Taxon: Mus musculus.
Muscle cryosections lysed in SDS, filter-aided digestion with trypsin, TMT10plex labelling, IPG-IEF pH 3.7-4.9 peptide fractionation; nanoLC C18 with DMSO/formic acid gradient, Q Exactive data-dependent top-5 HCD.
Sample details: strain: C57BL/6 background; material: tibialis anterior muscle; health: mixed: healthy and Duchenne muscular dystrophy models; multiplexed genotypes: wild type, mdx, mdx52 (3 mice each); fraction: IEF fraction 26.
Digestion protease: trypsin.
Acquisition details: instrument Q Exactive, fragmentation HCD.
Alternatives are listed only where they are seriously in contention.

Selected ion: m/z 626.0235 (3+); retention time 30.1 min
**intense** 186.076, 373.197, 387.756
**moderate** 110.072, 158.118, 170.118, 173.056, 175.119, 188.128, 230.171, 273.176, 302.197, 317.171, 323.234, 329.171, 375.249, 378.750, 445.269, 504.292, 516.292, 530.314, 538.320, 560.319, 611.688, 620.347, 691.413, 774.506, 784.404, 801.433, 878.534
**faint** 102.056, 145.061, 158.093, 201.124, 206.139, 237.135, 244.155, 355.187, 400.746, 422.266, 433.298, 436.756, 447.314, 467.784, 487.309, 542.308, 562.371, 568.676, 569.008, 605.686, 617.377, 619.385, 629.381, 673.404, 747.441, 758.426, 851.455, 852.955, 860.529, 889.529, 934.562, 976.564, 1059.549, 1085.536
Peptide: [+229.1629]-MVTGNPASDEIK[+229.1629]R
Conf.: 0.65
Competing matches: [+229.1629]-SGAPVGSSGMAK[+229.1629]RGR (confidence 0.10); anything else (confidence 0.25)
Measured neutral mass: 1875.049 Da
Ion assignments (top candidate): 102.056 imm. E, 158.093 y(1)-NH3, 175.119 y(1), 230.171 whole tag, 323.234 y(3)^2, 378.750 y(4)-H2O^2, 387.756 y(4)^2, 436.756 y(5)-NH3^2, 445.269 y(5)^2, 620.347 precursor-NH3^3, 758.426 y(12)^2, 774.506 y(4), 889.529 y(5), 976.564 y(6)